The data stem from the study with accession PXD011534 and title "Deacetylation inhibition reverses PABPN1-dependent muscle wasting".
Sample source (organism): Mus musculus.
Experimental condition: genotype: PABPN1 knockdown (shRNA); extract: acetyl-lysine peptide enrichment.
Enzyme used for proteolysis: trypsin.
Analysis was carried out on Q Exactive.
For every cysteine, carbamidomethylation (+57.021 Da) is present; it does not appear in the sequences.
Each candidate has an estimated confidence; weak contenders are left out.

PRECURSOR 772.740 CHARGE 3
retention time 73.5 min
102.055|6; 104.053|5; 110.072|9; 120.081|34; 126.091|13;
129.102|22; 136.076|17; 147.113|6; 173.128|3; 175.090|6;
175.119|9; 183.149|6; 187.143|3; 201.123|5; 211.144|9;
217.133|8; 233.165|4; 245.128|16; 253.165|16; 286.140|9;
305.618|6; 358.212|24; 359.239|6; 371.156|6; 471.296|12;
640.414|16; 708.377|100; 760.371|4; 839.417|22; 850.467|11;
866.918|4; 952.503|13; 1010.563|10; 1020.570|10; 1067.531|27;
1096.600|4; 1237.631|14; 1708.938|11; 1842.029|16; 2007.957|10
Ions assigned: y1 +R 175.119, y3 +LA 359.239, y6 +PHD 708.377, y7 +M 839.417, y8 +L 952.503, y9 +D 1067.531, y10 +K[Acetyl] 1237.631, y15 2+ 866.918, b2 +IP 211.144, b3 +F 358.212, b4 +L 471.296, a2 183.149, internal LS-CO 173.128, internal LS 201.123, internal PF-CO 217.133, internal PF 245.128, internal K[Acetyl]D 286.140, imm. M 104.053, imm. H 110.072, imm. F 120.081, imm. K(ac)-NH3 126.091, imm. Y 136.076
Putative peptide: IPFLLSGTSYK[Acetyl]DLMPHDLAR (99%)
Mods: acetylation on K11
Formula: C106H166N26O30S
Monoisotopic mass: 2315.1984 Da
Bonds covered: 11 of 19
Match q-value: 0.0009
Protein match: Trifunctional enzyme subunit beta, mitochondrial (Hadhb, Q99JY0)
Position in protein: 63-82
Neutral mass: 2315.198 Da